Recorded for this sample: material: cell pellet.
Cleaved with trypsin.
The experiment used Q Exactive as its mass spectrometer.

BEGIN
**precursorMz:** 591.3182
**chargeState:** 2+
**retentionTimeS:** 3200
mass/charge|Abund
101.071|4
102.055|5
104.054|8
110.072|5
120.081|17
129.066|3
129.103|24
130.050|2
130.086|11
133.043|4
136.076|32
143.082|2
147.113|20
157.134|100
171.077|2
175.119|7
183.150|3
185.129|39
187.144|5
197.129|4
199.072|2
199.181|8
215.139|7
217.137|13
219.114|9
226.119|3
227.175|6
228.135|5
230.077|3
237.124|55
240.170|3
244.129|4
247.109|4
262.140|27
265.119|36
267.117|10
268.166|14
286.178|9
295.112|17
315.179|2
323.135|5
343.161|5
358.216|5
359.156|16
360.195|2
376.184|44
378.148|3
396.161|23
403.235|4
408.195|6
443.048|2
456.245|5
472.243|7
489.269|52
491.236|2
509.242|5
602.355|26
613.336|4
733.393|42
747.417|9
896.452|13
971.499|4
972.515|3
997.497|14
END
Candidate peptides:
1) ALTYMLLNDK (confidence 0.99)
PTMs: none
Formula: C53H88N12O16S
Precursor mass error: +4.8 ppm
Matched intensity: 85%
Cleavages seen: 8 of 9
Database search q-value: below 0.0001
Measured neutral mass: 1180.622 Da
Order not fixed by the main ion series: A1-L2
Ions assigned:
- a2, 157.13
- internal TY-CO, 237.12
- y4, 489.27
- y3, 376.18
- y6, 733.39
- b2, 185.13
- internal TY, 265.12
- immonium Y, 136.08
- y2, 262.14
- y5, 602.36
- y1-H2O, 129.10
- internal TYM, 396.16
- y1, 147.11
- internal YM, 295.11
- y3-NH3, 359.16
- y8, 997.50
- b3-H2O, 268.17
- y7, 896.45
- y1-NH3, 130.09
- internal YM-CO, 267.12
- b3, 286.18
- immonium M, 104.05
- internal LL-CO, 199.18
- y4-NH3, 472.24
- internal LT, 215.14
- internal LL, 227.18
- internal YML, 408.20
- internal LT-CO, 187.14
- internal LND, 343.16
- internal LTYM, 509.24
- internal LLND, 456.25
- internal LN, 228.14
- internal MLL, 358.22
- y2-H2O, 244.13
- internal TY-H2O, 247.11
- internal LT-H2O, 197.13
- internal ND, 230.08
- internal TYM-H2O, 378.15